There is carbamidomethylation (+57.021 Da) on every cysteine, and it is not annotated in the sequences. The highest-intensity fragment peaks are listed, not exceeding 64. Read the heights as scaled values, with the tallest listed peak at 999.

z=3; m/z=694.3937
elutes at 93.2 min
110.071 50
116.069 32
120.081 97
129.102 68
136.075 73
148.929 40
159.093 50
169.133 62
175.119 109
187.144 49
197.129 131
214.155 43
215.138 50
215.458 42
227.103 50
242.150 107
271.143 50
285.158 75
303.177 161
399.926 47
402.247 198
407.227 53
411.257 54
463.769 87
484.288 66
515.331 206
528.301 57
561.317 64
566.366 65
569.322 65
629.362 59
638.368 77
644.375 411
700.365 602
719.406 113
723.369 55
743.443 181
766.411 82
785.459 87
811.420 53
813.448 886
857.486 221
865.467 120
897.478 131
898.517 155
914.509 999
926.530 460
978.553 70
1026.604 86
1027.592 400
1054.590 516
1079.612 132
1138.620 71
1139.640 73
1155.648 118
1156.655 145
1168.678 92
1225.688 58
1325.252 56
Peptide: VRLDSEILQLGNVELVGAR
Reliability: 99%
Modifications: none
Formula: C90H157N27O29
Calculated mass: 2080.1641 Da
Error: -2.3 ppm
Bond coverage: 13 of 18
Organism: Toxoplasma gondii
Measured neutral mass: 2080.159 Da
Peaks accounted for: 175.119 (y1 +R) | 303.177 (y3 +GA) | 402.247 (y4 +V) | 515.331 (y5 +L) | 644.375 (y6 +E) | 743.443 (y7 +V) | 857.486 (y8 +N) | 914.509 (y9 +G) | 1027.592 (y10 +L) | 1155.648 (y11 +Q) | 484.288 (b4) | 700.365 (b6 +SE) | 813.448 (b7 +I) | 407.227 (b7(2+)) | 926.530 (b8 +L) | 463.769 (b8(2+)) | 1054.590 (b9 +Q) | 719.406 (b13(2+)) | 897.478 (y9-NH3) | 1138.620 (y11-NH3) | 569.322 (y11-H2O(2+)) | 120.081 (b2-NH3(2+)) | 785.459 (a7) | 214.155 (int LQ-CO) | 242.150 (int LQ) | 271.143 (int GNV) | 285.158 (int LGN) | 1156.655 (y11+i)

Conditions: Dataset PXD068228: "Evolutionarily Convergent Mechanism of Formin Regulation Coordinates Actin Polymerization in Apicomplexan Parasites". The origin of the sample is Toxoplasma gondii ME49. The sample: strain: ME49; extract: in-gel tryptic digest. The digestion used trypsin. These spectra were measured on Orbitrap Eclipse.